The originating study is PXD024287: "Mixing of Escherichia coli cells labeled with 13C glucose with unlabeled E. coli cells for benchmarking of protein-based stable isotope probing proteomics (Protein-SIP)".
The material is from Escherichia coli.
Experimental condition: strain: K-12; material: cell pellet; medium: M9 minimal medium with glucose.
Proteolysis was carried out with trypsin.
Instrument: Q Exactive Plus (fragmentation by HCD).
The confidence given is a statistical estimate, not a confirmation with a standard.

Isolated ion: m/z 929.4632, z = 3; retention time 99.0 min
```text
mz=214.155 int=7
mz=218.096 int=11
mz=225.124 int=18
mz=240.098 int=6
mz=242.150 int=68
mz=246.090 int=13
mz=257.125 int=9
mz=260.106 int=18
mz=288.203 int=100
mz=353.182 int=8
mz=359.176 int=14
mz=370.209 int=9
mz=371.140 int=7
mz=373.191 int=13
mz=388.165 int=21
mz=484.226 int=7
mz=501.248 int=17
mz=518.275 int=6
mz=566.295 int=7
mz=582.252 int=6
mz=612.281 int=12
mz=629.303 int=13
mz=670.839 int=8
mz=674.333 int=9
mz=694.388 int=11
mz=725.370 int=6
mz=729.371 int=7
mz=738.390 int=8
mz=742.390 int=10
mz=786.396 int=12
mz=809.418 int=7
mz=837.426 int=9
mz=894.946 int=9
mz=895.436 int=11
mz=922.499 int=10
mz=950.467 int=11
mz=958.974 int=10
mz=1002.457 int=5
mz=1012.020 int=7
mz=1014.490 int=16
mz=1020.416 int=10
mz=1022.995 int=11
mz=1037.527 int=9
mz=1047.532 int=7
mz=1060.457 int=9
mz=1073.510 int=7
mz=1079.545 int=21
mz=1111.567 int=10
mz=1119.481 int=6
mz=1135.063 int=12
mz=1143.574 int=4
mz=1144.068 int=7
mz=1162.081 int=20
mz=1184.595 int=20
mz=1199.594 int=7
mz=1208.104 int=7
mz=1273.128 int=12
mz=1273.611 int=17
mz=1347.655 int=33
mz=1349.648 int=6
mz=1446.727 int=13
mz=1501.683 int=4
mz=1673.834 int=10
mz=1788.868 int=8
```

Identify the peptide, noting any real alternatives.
{"LQMQQLQQN(+0.98)NIVYFDLDKYDIR": "high, 95%", "LQMQQLQQNN(+0.98)IVYFDLDKYDIR": "very low, 5%"}

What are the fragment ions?
214.155: a2; 225.124: b2-NH3; 242.150: b2; 257.125: int QQ; 260.106: int QM; 288.203: y2; 370.209: int QQL; 373.191: b3; 388.165: int QMQ; 484.226: b4-NH3; 501.248: b4; 566.295: y4; 612.281: b5-NH3; 629.303: b5; 674.333: y10++; 694.388: y5; 725.370: b6-NH3; 742.390: b6; 809.418: y6; 837.426: y13++; 894.946: y14++; 922.499: y7; 950.467: y15-NH3++; 958.974: y15++; 1014.490: y16-NH3++; 1022.995: y16++; 1037.527: y8; 1079.545: y17++; 1135.063: y18-NH3++; 1143.574: y18++; 1144.068: y18++ M+1; 1184.595: y9; 1273.128: y20++; 1347.655: y10; 1446.727: y11; 1788.868: y14

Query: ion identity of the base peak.
The identity of the m/z 288.203 peak is y2: the last 2 residues (IR), charge 1+.

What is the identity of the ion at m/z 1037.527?
m/z 1037.527: y8, the last 8 residues (DLDKYDIR), charge 1+.